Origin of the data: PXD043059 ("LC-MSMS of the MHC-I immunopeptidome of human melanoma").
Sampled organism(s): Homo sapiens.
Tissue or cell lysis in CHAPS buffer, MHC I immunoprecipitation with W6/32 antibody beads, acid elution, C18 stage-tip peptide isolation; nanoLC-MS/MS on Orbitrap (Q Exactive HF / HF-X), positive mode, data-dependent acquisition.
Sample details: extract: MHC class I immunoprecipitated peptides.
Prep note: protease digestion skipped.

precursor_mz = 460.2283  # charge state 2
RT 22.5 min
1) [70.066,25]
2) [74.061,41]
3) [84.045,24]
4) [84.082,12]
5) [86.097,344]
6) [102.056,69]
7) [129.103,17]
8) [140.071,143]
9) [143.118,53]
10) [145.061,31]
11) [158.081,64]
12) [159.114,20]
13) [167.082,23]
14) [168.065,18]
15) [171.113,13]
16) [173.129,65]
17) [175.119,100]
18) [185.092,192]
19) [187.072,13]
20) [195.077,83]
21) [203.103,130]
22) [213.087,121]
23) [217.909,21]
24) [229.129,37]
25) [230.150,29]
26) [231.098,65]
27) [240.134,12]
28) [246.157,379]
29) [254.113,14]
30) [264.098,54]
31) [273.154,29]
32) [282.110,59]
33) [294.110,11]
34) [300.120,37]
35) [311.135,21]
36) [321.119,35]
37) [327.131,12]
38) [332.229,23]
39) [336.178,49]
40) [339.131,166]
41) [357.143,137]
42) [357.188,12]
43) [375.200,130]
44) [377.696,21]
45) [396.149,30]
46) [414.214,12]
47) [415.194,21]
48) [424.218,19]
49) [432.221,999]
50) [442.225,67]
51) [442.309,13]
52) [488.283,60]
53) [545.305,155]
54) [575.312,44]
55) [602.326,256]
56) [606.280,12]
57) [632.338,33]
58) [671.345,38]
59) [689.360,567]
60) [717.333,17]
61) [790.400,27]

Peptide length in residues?
Peptide length = 9 residues.

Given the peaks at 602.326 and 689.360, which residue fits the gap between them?
Taking the difference yields 87.034, in agreement with serine (S), residue mass 87.032.

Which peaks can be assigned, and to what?
74.061 → immonium T
84.045 → immonium E-H2O
86.097 → immonium L/I
102.056 → a1
143.118 → GI-CO internal
145.061 → SG internal
171.113 → GI internal
175.119 → y1
187.072 → GE internal
203.103 → a2
213.087 → b2-H2O
229.129 → y2-NH3
231.098 → b2
246.157 → y2
273.154 → y5++
300.120 → b3-H2O
336.178 → y7-H2O++
357.143 → b4-H2O
357.188 → y3-H2O
375.200 → y3
414.214 → y4-H2O
415.194 → y4-NH3
432.221 → y4
545.305 → y5
602.326 → y6
671.345 → y7-H2O
689.360 → y7
790.400 → y8

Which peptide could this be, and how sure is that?
ETSGIGEAR
Reliability: 0.99
Lower-ranked matches: none close

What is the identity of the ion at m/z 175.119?
The ion y1 gives the peak at m/z 175.119; it corresponds to the last residue (R), charge 1+.